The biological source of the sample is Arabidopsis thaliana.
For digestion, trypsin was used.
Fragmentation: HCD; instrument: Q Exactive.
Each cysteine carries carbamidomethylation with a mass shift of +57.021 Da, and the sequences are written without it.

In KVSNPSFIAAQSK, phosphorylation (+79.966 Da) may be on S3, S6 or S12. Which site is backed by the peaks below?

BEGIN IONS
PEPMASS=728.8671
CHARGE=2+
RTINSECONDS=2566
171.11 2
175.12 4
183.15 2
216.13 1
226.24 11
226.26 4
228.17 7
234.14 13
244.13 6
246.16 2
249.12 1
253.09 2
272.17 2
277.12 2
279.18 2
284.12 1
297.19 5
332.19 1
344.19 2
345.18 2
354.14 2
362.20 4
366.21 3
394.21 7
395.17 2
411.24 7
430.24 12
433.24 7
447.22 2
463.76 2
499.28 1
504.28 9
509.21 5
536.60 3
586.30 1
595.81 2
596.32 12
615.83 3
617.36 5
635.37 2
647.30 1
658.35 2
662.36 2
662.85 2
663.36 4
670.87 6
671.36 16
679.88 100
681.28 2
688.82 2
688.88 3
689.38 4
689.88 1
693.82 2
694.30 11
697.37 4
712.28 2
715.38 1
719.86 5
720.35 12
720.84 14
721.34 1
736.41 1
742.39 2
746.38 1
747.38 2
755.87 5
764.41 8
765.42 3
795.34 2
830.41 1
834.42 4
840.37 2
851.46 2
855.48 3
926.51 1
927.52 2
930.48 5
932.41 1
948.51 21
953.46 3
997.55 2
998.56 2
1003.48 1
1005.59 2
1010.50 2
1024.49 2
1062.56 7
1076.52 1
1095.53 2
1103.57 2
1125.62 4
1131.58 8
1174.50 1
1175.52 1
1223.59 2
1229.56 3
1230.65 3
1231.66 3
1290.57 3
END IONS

The evidence from b4 at 509.21, y9 at 948.51 and y10 at 1062.56 fits S3 and not S6. y2 at 234.14, y5 at 504.28 and y9 at 948.51 can be explained by S3 but not by S12. The peptide is KVS(+79.97)NPSFIAAQSK; the site is S3.

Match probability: 0.99
Fragment matches: 679.88 -> parent-98(2+), 948.51 -> y9, 720.84 -> parent-17(2+) M+1, 234.14 -> y2, 720.35 -> parent-17(2+), 504.28 -> y5, 1131.58 -> y11-98, 228.17 -> b2, 411.24 -> b4-98, 433.24 -> y4, 1062.56 -> y10, 719.86 -> parent-18(2+), 617.36 -> y6, 297.19 -> b3-98, 509.21 -> b4, 362.20 -> y3, 1125.62 -> b11-98, 855.48 -> b8-98, 1231.66 -> y12-98 M+1, 615.83 -> y12-98(2+), 1229.56 -> y11, 1230.65 -> y12-98, 851.46 -> y8, 1223.59 -> b11, 1095.53 -> b10, 395.17 -> b3, 998.56 -> b10-98 M+1, 742.39 -> b7-98, 345.18 -> y3-17, 344.19 -> y3-18, 1024.49 -> b9, 997.55 -> b10-98, 840.37 -> b7, 463.76 -> b9-98(2+), 647.30 -> b12-17(2+), 926.51 -> b9-98, 499.28 -> b10-98(2+), 216.13 -> y2-18